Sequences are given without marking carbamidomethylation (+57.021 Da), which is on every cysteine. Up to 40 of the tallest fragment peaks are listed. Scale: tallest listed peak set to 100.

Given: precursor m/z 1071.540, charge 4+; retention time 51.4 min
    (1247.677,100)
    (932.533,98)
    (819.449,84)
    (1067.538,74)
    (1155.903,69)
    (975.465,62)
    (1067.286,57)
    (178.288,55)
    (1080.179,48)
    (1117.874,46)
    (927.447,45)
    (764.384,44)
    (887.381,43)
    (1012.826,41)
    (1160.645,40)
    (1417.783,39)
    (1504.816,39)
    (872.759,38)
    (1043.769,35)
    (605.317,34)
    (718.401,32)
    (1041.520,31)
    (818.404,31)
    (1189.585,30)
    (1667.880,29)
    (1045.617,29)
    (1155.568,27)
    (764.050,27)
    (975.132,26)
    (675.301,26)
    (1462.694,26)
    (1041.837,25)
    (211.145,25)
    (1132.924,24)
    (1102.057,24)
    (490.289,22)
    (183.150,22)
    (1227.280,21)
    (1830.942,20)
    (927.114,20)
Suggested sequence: LPYGDEPDPITHLQTVAPHHAYYYSGISDILTLDETIK (strong)
Mods: none | Bonds covered: 18 of 37 | From protein: Uncharacterized protein YjjI (yjjI, P37342) | Protein positions: 393-430 | Protein's organism: Escherichia coli | Precursor neutral mass: 4282.131 Da | Order taken from the database: L1-P2, Y3-E6, P7-D8, P9-H19, H20-A21, E35-K38
Peak annotations: 1247.677 -> y11; 932.533 -> y8; 819.449 -> y7; 1067.538 -> p-NH3++++ isotope; 1155.903 -> b31+++ isotope; 975.465 -> b26+++ isotope; 1067.286 -> p-NH3++++; 1080.179 -> b29+++; 1117.874 -> b30+++; 927.447 -> b24+++ isotope; 764.384 -> b21+++ isotope; 887.381 -> b8; 1012.826 -> b27+++; 1160.645 -> y10; 1417.783 -> y13; 1504.816 -> y14; 872.759 -> b23+++; 605.317 -> y5; 718.401 -> y6; 1041.520 -> b19++; 818.404 -> b22+++; 1667.880 -> y15; 1045.617 -> y9; 1155.568 -> b31+++; 764.050 -> b21+++; 975.132 -> b26+++; 675.301 -> b6; 1041.837 -> b28+++; 211.145 -> b2; 1132.924 -> y30+++; 490.289 -> y4; 183.150 -> a2; 1830.942 -> y16; 927.114 -> b24+++

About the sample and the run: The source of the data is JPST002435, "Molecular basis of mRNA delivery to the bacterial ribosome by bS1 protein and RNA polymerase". The specimen is from Escherichia coli. Conditions of this sample: fraction: peptide SEC fraction 5. The protein sample was treated with trypsin for digestion. Spectra were acquired by HCD fragmentation; the instrument was Orbitrap Fusion Lumos.